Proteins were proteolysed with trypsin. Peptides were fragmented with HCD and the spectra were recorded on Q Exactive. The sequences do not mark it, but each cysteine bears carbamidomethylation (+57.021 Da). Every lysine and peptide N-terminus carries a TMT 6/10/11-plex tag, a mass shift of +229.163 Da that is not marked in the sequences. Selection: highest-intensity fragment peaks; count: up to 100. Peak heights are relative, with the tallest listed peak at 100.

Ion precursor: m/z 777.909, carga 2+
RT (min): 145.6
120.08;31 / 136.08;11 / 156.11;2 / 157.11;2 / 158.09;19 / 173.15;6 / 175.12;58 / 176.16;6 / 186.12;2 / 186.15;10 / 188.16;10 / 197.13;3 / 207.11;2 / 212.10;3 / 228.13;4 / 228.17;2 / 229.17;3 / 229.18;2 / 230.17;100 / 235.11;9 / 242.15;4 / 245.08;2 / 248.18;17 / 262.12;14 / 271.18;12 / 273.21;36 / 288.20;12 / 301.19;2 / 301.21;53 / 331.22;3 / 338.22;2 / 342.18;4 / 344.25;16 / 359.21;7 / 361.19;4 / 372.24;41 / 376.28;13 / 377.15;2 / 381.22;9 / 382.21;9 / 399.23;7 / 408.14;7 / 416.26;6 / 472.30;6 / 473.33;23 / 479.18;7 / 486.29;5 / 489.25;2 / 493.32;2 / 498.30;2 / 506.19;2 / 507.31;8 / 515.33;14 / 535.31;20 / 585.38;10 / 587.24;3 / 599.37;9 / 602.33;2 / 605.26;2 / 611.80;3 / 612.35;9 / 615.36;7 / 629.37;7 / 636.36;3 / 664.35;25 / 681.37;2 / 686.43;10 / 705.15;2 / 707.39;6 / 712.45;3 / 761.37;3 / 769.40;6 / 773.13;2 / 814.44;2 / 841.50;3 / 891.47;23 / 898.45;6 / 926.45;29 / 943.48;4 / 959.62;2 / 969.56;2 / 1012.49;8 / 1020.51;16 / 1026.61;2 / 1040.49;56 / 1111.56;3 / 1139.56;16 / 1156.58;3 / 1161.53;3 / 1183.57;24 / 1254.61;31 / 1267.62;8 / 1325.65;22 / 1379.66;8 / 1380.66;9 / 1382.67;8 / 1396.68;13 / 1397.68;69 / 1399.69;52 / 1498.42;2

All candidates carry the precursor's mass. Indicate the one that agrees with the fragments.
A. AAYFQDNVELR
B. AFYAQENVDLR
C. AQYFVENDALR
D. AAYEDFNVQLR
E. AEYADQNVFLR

Answer: D

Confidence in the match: 99%
Ions assigned: {"230.17": "intact tag", "175.12": "y1", "1040.49": "b7", "301.21": "b1", "372.24": "b2", "273.21": "a1", "1254.61": "y10", "120.08": "imm(F)", "926.45": "b6", "664.35": "b4", "1183.57": "y9", "891.47": "y7", "535.31": "b3", "158.09": "y1-NH3", "344.25": "a2", "1139.56": "b8", "1020.51": "y8", "515.33": "y4", "262.12": "FN internal", "288.20": "y2", "271.18": "y2-NH3", "136.08": "imm(Y)", "612.35": "y5-NH3", "235.11": "AY internal", "1012.49": "a7", "1267.62": "b9", "507.31": "a3", "399.23": "y3-NH3", "629.37": "y5", "408.14": "YED internal", "479.18": "AYED internal", "416.26": "y3", "769.40": "precursor-NH3^2", "898.45": "a6", "242.15": "QL internal", "361.19": "FNV internal", "228.13": "VQ internal", "342.18": "NVQ internal", "1111.56": "a8", "761.37": "b5-H2O", "636.36": "a4", "245.08": "ED internal", "489.25": "FNVQ internal", "506.19": "EDFN internal", "207.11": "AY-CO internal", "377.15": "DFN internal", "498.30": "y4-NH3", "157.11": "y1-H2O"}